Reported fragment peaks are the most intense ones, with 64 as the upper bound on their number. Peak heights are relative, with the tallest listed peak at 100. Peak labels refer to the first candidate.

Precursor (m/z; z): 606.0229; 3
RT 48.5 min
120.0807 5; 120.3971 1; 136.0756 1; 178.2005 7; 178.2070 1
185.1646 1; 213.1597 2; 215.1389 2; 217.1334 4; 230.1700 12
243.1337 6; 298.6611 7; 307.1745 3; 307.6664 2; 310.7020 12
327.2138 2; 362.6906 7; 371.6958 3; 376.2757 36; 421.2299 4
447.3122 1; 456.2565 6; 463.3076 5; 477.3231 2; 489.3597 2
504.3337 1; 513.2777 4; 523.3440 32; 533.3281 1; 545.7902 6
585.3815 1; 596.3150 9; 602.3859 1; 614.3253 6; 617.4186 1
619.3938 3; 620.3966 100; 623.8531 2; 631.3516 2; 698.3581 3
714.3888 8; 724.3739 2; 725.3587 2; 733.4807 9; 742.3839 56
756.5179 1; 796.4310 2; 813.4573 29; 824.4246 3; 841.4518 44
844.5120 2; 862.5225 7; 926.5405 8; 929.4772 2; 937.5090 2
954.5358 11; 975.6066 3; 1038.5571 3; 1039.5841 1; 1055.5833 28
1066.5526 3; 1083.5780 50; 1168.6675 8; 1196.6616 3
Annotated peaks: [(376.28, "y1"), (523.34, "y2"), (620.40, "y3"), (310.70, "y3++"), (733.48, "y4"), (862.52, "y5"), (975.61, "y6"), (327.21, "b3"), (456.26, "b4"), (513.28, "b5"), (614.33, "b6"), (307.67, "b6++"), (742.38, "b7"), (371.70, "b7++"), (841.45, "b8"), (421.23, "b8++"), (954.54, "b9"), (1083.58, "b10"), (1196.66, "b11"), (602.39, "y3-H2O"), (844.51, "y5-H2O"), (120.08, "b2-NH3++"), (596.32, "b6-H2O"), (298.66, "b6-H2O++"), (724.37, "b7-H2O"), (725.36, "b7-NH3"), (362.69, "b7-H2O++"), (824.42, "b8-NH3"), (937.51, "b9-NH3"), (1066.55, "b10-NH3"), (714.39, "a7"), (813.46, "a8"), (926.54, "a9"), (1055.58, "a10"), (1168.67, "a11"), (185.16, "int. VL-CO"), (213.16, "int. VL"), (215.14, "int. LE-CO"), (243.13, "int. LE"), (230.17, "whole tag")]
Likeliest peptide: RVAEGTQVLELPFK[TMT6plex]
ID confidence: confident
Mods: a TMT 6/10/11-plex tag on K14; Matched intensity: 90%; Backbone bonds with an ion: 11 of 13; Source protein: Antithrombin-III (Serpinc1, P32261); Measured neutral mass: 1815.047 Da; Order not shown by the fragments: R1-A3

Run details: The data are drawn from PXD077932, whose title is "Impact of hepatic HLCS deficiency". Source organism: Mus musculus. Sample conditions: run type: fraction series; material: liver; genotype: Hlcs floxed; time: 24 h fasted; tmt mix: eGFP-injected control and iCre-injected Hlcs liver knockout; fraction: 2. Digestion of the proteins employed trypsin. The spectra come from Orbitrap Fusion Lumos, and fragmentation was by HCD.